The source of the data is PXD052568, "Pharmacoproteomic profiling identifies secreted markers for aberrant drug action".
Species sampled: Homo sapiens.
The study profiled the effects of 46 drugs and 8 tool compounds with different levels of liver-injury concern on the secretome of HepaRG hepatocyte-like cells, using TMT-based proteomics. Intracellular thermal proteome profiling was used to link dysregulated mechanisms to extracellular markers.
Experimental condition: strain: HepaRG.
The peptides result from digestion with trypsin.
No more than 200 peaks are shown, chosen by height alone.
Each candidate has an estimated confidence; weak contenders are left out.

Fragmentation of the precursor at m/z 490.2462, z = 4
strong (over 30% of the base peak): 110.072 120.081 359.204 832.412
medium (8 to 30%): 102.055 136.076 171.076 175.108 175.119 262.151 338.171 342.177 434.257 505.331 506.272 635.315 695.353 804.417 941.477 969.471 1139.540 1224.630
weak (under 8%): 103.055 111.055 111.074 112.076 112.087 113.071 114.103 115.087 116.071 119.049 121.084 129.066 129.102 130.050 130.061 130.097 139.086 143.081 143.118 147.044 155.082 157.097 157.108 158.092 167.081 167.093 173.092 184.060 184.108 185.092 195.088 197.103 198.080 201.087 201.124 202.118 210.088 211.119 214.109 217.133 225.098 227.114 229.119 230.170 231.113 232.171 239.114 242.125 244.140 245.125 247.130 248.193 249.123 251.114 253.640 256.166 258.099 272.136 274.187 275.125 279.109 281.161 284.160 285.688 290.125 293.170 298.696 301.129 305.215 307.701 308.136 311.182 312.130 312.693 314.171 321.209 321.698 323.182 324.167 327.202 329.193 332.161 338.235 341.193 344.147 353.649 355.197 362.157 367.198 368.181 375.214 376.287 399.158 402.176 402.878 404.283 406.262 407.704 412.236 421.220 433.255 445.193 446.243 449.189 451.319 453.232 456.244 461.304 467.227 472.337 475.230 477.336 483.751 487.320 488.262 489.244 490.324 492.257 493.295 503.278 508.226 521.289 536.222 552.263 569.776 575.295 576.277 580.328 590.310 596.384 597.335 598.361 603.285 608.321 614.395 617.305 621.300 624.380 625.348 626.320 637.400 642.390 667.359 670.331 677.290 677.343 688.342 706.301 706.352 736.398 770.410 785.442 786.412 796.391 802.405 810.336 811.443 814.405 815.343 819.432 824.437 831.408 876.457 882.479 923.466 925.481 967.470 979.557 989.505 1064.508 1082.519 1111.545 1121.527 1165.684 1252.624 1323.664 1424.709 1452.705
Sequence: [TMTpro]-ESSSHHP[Oxidation]GIAEFPSR [0.90]
Mods: a TMTpro tag on the N-terminus and oxidation on P7
Calculated monoisotopic mass: 1956.9614 Da
Precursor mass error: -2.9 ppm
Bonds covered: 14 of 14
Taxon: Homo sapiens
Residues whose order the peaks leave open: none
Ions assigned:
m/z 175.12: y1
m/z 262.15: y2
m/z 359.20: y3
m/z 506.27: y4
m/z 253.64: y4++
m/z 635.32: y5
m/z 706.35: y6
m/z 819.43: y7
m/z 876.46: y8
m/z 989.51: y9
m/z 434.26: b1
m/z 521.29: b2
m/z 608.32: b3
m/z 695.35: b4
m/z 832.41: b5
m/z 969.47: b6
m/z 1082.52: b7
m/z 1139.54: b8
m/z 1252.62: b9
m/z 1323.66: b10
m/z 1452.71: b11
m/z 157.11: y1-H2O
m/z 158.09: y1-NH3
m/z 244.14: y2-H2O
m/z 245.13: y2-NH3
m/z 341.19: y3-H2O
m/z 342.18: y3-NH3
m/z 488.26: y4-H2O
m/z 617.31: y5-H2O
m/z 688.34: y6-H2O
m/z 802.41: y7-NH3
m/z 503.28: b2-H2O
m/z 590.31: b3-H2O
m/z 677.34: b4-H2O
m/z 814.41: b5-H2O
m/z 407.70: b5-H2O++
m/z 1064.51: b7-H2O
m/z 1121.53: b8-H2O
m/z 406.26: a1
m/z 493.30: a2
m/z 580.33: a3
m/z 667.36: a4
m/z 804.42: a5
m/z 941.48: a6
m/z 1111.55: a8
m/z 1224.63: a9
m/z 1424.71: a11
m/z 143.08: int(P[Oxidation]G-CO)
m/z 157.10: int(PS-CO)
m/z 167.08: int(PS-H2O)
m/z 171.08: int(P[Oxidation]G)
m/z 173.09: int(AE-CO)
m/z 185.09: int(PS)
m/z 197.10: int(SH-CO)
m/z 201.09: int(AE)
m/z 225.10: int(SH)
m/z 247.13: int(HH-CO)
m/z 251.11: int(HP[Oxidation])
m/z 275.13: int(HH)
m/z 284.16: int(P[Oxidation]GI)
m/z 308.14: int(HP[Oxidation]G)
m/z 312.13: int(SSH)
m/z 314.17: int(IAE)
m/z 332.16: int(FPS)
m/z 344.15: int(SHH-H2O)
m/z 355.20: int(P[Oxidation]GIA)
m/z 362.16: int(SHH)
m/z 421.22: int(HP[Oxidation]GI)
m/z 445.19: int(HHP[Oxidation]G)
m/z 449.19: int(SSHH)
m/z 102.06: imm(E)
m/z 110.07: imm(H)
m/z 112.09: imm(R-NH3)
m/z 120.08: imm(F)
m/z 305.22: tag ion
m/z 111.07: imm(H) 13C
m/z 121.08: imm(F) 13C